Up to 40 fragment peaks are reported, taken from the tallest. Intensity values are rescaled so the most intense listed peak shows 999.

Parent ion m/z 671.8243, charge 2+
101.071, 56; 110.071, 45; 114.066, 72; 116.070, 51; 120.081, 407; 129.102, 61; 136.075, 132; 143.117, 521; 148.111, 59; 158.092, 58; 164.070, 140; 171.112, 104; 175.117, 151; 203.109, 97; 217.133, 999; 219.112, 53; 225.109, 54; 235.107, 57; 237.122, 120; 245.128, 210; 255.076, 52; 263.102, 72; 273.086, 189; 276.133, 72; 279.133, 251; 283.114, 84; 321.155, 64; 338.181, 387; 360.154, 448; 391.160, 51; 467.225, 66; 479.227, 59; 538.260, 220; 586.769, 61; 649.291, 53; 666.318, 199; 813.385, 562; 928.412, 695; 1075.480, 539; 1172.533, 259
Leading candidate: AVPFDFQAEYR
Confidence: 99%
Other candidates: none in contention
Molecular formula: C63H87N15O18 | Error: -1.0 ppm | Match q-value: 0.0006 | Protein: Deoxyribonuclease-1 (Dnase1, P21704) | Residues: 252-262 | Organism: Rattus norvegicus | Neutral mass: 1341.634 Da | Peptide ends: one end was not made by the enzyme | Order not shown by the fragments: A1-V2
Ion assignments: 101.071: immonium Q, 120.081: immonium F, 136.075: immonium Y, 143.117: a(2), 158.092: y(1)-NH3, 171.112: b(2), 175.117: y(1), 217.133: internal-PF-CO, 235.107: internal-FD-CO, 245.128: internal-PF, 263.102: internal-FD, 276.133: internal-FQ, 321.155: y(2)-NH3, 338.181: y(2), 360.154: internal-PFD, 391.160: internal-DFQ, 467.225: y(3), 538.260: y(4), 586.769: y(9)++, 649.291: y(5)-NH3, 666.318: y(5), 813.385: y(6), 928.412: y(7), 1075.480: y(8), 1172.533: y(9)

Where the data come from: Species: Rattus norvegicus. Recorded for this sample: method: nanoLC-MS/MS, data-dependent acquisition, label-free. Digestion enzyme: trypsin.